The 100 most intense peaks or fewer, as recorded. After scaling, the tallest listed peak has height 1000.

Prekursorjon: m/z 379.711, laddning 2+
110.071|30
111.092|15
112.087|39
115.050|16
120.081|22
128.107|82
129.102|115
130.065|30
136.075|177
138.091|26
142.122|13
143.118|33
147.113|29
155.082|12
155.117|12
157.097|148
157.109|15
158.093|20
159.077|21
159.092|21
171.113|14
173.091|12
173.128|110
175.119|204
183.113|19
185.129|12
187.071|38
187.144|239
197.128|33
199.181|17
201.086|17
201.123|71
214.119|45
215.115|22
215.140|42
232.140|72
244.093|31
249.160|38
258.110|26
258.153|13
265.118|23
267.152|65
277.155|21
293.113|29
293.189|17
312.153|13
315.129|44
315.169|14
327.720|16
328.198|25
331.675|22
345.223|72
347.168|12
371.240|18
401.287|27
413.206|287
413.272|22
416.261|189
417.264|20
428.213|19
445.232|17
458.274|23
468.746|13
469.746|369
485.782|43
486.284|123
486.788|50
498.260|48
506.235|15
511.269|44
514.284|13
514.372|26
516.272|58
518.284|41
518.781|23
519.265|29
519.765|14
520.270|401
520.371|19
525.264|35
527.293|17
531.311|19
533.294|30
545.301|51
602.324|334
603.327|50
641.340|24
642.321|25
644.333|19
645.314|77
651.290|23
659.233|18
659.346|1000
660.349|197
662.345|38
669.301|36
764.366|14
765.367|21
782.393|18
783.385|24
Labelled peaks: y1 at 175.119; y2 at 232.140; y3 at 345.223; y5 at 602.324; y6 at 659.346; b2 at 157.097; y1-H2O at 157.109; y1-NH3 at 158.093; y2-NH3 at 215.115; y3-NH3 at 328.198; y6-H2O at 641.340; y6-NH3 at 642.321; a2 at 129.102; int. GQE at 315.129; int. GQEL at 428.213; imm(R-NH3) at 112.087; y5 M+1 at 603.327; y6 M+1 at 660.349
Ranking: {"VGQELGR": "very likely"}
Modified residues: none
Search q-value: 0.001
Observed mass: 757.407 Da

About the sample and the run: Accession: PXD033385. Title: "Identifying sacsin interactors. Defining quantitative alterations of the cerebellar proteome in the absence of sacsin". Species listed for the study: Homo sapiens and Mus musculus. Experimental condition: strain: C57BL/6; material: cerebellum; genotype: wild type; extract: whole tissue lysate (8 M urea); method: Orbitrap Exploris 480. The enzyme used for digestion was trypsin. Fragmentation = HCD.